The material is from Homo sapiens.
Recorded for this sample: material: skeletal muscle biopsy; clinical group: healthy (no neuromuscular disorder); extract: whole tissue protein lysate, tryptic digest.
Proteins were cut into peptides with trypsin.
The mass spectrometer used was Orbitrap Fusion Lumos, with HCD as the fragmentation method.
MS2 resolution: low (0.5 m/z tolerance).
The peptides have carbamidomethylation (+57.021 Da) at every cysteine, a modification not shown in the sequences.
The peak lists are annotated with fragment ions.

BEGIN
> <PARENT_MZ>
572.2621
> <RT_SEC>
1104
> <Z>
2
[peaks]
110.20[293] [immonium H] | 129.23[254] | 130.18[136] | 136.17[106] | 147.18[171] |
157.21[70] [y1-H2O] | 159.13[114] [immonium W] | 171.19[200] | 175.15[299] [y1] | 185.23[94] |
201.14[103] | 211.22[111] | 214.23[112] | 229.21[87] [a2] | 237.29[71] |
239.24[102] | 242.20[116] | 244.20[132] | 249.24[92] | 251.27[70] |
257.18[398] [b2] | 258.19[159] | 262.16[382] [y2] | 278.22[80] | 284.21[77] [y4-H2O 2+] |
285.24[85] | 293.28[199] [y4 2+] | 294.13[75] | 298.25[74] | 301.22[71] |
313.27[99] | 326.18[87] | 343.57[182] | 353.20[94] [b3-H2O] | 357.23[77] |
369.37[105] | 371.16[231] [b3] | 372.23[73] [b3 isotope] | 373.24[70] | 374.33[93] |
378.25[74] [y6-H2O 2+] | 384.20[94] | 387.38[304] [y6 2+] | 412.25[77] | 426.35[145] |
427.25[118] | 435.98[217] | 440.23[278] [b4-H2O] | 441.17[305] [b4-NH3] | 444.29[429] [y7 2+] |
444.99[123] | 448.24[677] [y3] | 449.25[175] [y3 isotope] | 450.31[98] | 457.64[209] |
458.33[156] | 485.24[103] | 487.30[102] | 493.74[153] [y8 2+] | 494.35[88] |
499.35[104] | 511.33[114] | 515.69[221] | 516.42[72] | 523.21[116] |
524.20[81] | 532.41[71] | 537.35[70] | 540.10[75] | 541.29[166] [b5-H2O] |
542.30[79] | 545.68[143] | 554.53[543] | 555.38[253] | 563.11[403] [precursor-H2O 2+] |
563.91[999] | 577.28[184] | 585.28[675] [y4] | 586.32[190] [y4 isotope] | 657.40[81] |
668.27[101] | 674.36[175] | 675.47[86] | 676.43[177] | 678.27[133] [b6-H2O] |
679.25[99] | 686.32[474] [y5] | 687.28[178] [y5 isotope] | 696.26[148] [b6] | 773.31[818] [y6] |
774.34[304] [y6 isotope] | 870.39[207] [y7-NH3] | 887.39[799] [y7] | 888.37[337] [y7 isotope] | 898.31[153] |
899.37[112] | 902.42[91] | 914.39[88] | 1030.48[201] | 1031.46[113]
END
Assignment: [Formyl]-EVNSTHWSR, good
Chemical formula: C48H70N16O17
Theoretical neutral mass: 1142.5105 Da
Precursor mass error: -0.7 ppm
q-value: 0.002
Protein: Titin (TTN, Q8WZ42)
Residues: 15869-15877
Protein's organism: Homo sapiens
Observed mass: 1142.510 Da